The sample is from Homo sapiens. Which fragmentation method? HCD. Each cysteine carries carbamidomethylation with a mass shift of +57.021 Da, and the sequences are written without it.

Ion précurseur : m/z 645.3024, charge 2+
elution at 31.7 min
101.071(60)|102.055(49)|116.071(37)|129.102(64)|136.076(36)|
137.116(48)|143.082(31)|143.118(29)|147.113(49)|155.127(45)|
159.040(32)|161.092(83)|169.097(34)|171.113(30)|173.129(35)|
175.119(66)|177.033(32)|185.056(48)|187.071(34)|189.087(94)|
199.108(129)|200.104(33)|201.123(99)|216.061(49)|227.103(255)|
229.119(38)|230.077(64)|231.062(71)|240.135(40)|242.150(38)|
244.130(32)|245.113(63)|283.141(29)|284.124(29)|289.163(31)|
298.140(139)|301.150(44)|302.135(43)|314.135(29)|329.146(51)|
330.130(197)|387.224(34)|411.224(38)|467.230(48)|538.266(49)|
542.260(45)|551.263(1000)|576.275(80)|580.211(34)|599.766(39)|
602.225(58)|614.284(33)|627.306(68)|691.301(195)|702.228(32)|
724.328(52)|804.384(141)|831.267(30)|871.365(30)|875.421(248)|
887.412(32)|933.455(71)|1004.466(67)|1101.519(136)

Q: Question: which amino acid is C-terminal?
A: Residue: arginine (R).

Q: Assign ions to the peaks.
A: 175.12 y1, 289.16 y2, 576.28 y5, 691.30 y6, 804.38 y7, 875.42 y8, 1004.47 y9, 1101.52 y10, 551.26 y10^2+, 189.09 b2, 542.26 y10-H2O^2+, 161.09 a2, 199.11 int(PE-CO), 201.12 int(ID-CO), 227.10 int(PE), 229.12 int(ID), 298.14 int(PEA), 314.14 int(SPE), 411.22 int(PEAI), 102.06 immonium E

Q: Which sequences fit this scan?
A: TSPEAIDSAENR
ID confidence: very high

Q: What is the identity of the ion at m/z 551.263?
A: The ion y10^2+ accounts for m/z 551.263: the last 10 residues (PEAIDSAENR), charge 2+.

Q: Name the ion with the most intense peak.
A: m/z 551.263 is assigned as y10^2+, that is, the last 10 residues (PEAIDSAENR), charge 2+.